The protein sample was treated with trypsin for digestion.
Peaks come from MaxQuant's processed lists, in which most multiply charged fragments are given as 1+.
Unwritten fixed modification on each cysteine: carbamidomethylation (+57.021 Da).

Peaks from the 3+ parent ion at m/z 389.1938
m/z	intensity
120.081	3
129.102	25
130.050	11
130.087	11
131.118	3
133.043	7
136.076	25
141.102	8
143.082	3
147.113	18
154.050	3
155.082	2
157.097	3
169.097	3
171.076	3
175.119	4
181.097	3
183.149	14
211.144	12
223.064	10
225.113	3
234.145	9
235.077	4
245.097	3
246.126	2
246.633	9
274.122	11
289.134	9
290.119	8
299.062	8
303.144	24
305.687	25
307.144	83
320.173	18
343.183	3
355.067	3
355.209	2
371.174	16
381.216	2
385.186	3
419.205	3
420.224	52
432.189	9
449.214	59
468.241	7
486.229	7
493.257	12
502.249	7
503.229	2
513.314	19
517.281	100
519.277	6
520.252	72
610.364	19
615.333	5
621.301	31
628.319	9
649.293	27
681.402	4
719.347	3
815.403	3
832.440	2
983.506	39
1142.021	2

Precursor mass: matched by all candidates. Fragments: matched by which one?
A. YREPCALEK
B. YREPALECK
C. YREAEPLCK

C, i.e. YREAEPLCK. Looking at matched b and y ions, we get 4 for A, 5 for B and 9 for C.

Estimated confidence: high, 99%
Annotated peaks: 147.11 y1, 307.14 y2, 420.22 y3, 517.28 y4, 320.17 b2, 449.21 b3, 225.11 b3 2+, 520.25 b4, 649.29 b5, 129.10 y1-H2O, 130.09 y1-NH3, 289.13 y2-H2O, 290.12 y2-NH3, 628.32 y5-H2O, 303.14 b2-NH3, 432.19 b3-NH3, 503.23 b4-NH3, 621.30 a5, 183.15 internal-PL-CO, 211.14 internal-PL, 246.13 internal-LC-CO, 274.12 internal-LC, 371.17 internal-PLC, 486.23 internal-REAE, 133.04 Imm-C(cam), 136.08 Imm-Y